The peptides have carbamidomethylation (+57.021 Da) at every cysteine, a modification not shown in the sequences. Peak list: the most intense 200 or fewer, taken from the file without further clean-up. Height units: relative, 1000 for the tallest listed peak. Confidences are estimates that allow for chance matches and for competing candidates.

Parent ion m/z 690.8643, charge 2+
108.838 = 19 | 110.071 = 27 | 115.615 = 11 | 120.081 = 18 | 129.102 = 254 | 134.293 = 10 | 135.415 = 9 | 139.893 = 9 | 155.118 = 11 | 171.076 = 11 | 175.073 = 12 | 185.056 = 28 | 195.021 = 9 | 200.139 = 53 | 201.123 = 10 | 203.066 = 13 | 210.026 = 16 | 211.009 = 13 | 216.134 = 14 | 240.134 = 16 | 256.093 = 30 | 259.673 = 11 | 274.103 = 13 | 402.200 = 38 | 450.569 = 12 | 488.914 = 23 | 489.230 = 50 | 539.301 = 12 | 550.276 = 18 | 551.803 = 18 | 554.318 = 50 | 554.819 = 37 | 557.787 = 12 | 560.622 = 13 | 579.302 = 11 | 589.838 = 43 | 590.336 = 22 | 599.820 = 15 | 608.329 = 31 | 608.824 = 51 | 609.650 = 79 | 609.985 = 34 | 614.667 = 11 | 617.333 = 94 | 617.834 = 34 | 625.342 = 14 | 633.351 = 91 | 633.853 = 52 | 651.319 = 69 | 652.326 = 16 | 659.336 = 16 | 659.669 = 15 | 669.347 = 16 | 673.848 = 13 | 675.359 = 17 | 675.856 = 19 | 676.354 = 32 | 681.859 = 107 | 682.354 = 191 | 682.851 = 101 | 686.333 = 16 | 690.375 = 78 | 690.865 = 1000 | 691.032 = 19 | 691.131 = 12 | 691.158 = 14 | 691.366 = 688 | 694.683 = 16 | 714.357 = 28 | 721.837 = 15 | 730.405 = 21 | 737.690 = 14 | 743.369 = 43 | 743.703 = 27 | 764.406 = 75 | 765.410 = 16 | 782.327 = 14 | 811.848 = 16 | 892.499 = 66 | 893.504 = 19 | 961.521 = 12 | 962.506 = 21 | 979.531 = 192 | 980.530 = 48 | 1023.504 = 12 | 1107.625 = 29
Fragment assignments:
550.276 → y4
651.319 → y5 +T
764.406 → y6 +L
892.499 → y7 +K
979.531 → y8 +S
1107.625 → y9 +K
554.318 → y9^2
589.838 → y10^2 +A
633.351 → y11^2 +S
203.066 → b2 +DS
274.103 → b3 +A
402.200 → b4 +K
489.230 → b5 +S
617.333 → b6 +K
730.405 → b7 +L
608.329 → b11^2
961.521 → y8-H2O
962.506 → y8-NH3
185.056 → b2-H2O
256.093 → b3-H2O
599.820 → b11-NH3^2
175.073 → a2
681.859 → p-H2O^2
682.354 → p-NH3^2
690.865 → p^2
200.139 → int AK
216.134 → int KS
120.081 → Imm-F
554.819 → y9^2 iso1
590.336 → y10^2 iso1
633.853 → y11^2 iso1
652.326 → y5 iso1
682.851 → p-NH3^2 iso1
765.410 → y6 iso1
893.504 → y7 iso1
980.530 → y8 iso1
Candidate: DSAKSKLTRNNF (0.99)
PTMs: none
Calculated mass: 1379.7157 Da
Explained intensity: 59%
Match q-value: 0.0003
Observed mass: 1379.714 Da
Order taken from the database: R9-N11

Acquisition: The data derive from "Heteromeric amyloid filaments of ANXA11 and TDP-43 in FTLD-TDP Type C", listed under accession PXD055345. The sample under study is from Homo sapiens. The sample: material: prefrontal cortex, sarkosyl-insoluble filament extract; clinical group: FTLD-TDP type C; extract: sarkosyl-insoluble, chymotrypsin digest; fraction: 3. Proteolytic enzyme: chymotrypsin. Measured on Q Exactive Plus (HCD).